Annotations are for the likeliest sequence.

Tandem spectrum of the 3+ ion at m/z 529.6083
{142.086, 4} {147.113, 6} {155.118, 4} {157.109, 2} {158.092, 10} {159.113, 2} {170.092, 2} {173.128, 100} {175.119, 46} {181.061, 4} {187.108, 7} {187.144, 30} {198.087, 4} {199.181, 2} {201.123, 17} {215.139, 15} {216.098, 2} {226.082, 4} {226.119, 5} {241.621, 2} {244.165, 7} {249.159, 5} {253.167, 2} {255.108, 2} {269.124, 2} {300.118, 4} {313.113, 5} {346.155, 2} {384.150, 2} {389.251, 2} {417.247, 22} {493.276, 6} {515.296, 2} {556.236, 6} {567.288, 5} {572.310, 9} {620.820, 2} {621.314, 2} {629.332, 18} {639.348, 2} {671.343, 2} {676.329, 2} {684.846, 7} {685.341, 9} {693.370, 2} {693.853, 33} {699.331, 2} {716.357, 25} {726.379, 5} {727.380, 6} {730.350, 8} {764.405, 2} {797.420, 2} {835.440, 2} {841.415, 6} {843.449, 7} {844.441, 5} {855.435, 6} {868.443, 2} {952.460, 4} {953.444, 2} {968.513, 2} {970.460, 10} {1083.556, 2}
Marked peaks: a2 (173.13), y1 (175.12), y12++ (693.85), TL-CO internal (187.14), y6 (716.36), y3 (417.25), y11++ (629.33), b2 (201.12), TL internal (215.14), y1-NH3 (158.09), y10++ (572.31), y12-NH3++ (685.34), y12-H2O++ (684.85), y7-NH3 (855.44), y8++ (493.28), PSD internal (300.12), y6-NH3 (699.33), y11-NH3++ (620.82), b9 (968.51), y1-H2O (157.11)
ID: SLENGTLRPSDLER 99%
Matched intensity: 69%
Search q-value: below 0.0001
Protein: Serine/threonine-protein kinase 24 (STK24, A0A3Q2HQI5)
Protein positions: 370-383

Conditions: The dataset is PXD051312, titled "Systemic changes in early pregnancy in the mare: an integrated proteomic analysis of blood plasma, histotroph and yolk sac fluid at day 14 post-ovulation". Organism(s): Equus caballus. Enzymatic digestion was performed using trypsin. Fragmentation technique: HCD.